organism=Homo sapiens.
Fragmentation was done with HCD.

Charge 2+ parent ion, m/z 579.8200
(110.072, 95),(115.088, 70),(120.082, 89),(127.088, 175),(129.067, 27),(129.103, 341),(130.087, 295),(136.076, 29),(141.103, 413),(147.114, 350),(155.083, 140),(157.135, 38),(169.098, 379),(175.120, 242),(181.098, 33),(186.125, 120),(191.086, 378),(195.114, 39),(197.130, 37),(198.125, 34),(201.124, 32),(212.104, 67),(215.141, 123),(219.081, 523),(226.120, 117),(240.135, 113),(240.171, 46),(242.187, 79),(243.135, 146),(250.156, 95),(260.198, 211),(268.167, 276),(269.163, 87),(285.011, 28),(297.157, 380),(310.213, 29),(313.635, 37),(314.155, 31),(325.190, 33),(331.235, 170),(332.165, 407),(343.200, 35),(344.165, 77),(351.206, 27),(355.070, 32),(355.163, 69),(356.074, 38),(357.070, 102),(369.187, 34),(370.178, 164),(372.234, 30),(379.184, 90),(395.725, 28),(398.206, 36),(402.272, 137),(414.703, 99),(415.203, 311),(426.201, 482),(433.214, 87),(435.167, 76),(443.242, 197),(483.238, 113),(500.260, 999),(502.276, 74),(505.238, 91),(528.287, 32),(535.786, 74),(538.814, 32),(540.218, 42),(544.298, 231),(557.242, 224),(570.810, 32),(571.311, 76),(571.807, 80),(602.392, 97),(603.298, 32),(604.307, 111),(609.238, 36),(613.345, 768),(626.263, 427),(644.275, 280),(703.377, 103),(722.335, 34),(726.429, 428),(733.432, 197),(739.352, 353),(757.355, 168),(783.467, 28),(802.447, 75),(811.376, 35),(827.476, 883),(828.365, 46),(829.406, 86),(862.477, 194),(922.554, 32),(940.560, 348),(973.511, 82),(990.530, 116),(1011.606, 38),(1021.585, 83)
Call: M(ox)ALTLLGGPNR, probability 0.99
Molecular formula: C49H87N15O15S
Calculated mass: 1157.6227 Da
Precursor error: +2.4 ppm
Intensity explained: 42%
Observed mass: 1157.625 Da
Assignments:
- 155.083: b2-CH4SO
- 175.120: y1
- 191.086: a2
- 197.130: internal LT-H2O
- 212.104: internal PN
- 215.141: internal LT
- 219.081: b2
- 268.167: b3-CH4SO
- 314.155: b3-H2O
- 325.190: internal LGGP
- 332.165: b3
- 369.187: y3-NH3
- 415.203: b4-H2O
- 433.214: b4
- 443.242: y4
- 483.238: y5-NH3
- 500.260: y5
- 528.287: b5-H2O
- 571.311: prec-NH3++
- 613.345: y6
- 726.429: y7
- 827.476: y8
- 922.554: y9-H2O
- 940.560: y9
- 1011.606: y10